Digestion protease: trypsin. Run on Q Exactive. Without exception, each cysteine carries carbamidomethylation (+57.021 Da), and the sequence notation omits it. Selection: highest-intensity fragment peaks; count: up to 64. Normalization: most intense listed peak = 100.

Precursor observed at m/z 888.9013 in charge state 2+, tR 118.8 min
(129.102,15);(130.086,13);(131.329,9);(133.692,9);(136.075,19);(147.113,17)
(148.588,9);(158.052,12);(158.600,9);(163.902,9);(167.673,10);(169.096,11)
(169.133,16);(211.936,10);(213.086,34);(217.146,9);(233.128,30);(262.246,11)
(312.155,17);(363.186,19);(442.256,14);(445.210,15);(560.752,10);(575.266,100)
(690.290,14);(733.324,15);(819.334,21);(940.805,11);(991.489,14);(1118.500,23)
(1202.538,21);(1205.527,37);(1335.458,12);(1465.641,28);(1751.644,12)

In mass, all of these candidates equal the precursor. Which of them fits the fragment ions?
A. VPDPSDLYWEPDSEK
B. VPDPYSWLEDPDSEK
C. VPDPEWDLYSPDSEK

VPDPYSWLEDPDSEK, listed as B. b and y ions that find a matching peak: 7 for A, 11 for B and 7 for C.

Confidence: 0.99
Assigned peaks: 575.266 -> y5; 1205.527 -> y10; 213.086 -> int. PD; 1465.641 -> y12; 1118.500 -> y9; 1202.538 -> b10; 819.334 -> y7; 136.075 -> immonium Y; 363.186 -> y3; 312.155 -> b3; 147.113 -> y1; 169.133 -> a2; 733.324 -> y12²⁺; 129.102 -> y1-H2O; 690.290 -> y6; 130.086 -> y1-NH3